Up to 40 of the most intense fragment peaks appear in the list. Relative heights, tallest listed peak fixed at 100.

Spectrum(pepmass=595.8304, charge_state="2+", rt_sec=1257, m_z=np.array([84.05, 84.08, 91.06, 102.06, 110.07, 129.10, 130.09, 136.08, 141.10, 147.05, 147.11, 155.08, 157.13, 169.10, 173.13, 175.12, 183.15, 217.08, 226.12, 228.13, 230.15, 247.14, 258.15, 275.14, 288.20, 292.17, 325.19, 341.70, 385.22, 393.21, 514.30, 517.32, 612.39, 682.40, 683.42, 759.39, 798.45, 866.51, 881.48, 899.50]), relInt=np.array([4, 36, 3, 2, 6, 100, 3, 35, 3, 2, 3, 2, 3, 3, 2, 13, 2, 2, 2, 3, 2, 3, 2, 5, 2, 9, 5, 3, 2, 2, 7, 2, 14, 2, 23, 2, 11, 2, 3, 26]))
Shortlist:
  YKTDAPLNIR (99%)
Theoretical neutral mass: 1189.6455 Da
Error: +0.6 ppm
Explained intensity: 58%
Bonds covered: 7 of 9
Protein match: Heat shock protein 75 kDa, mitochondrial (TRAP1, Q12931)
Position in protein: 331-340
Protein's organism: Homo sapiens
Peptide ends: one end was not made by the enzyme
Order not fixed by the main ion series: P6-N8
Ions assigned: y1+ (175.12), y2+ (288.20), y5+ (612.39), y6+ (683.42), y7+ (798.45), y8+ (899.50), y9++ (514.30), b2+ (292.17), b3+ (393.21), y3-NH3+ (385.22), y8-H2O+ (881.48), b2-NH3+ (275.14), AP-CO internal (141.10), AP internal (169.10), TD internal (217.08), LN internal (228.13), KT internal (230.15), PLN internal (325.19), imm K-NH3 (84.08), imm Y (136.08)

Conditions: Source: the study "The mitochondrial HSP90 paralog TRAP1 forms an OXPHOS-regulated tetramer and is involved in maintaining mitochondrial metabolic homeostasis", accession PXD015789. Biological source: Homo sapiens. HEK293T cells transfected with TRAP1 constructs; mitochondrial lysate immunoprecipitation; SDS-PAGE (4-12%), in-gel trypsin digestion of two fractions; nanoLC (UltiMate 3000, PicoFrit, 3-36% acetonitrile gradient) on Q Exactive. Proteins were proteolysed with trypsin. Recorded with HCD fragmentation (instrument: Q Exactive).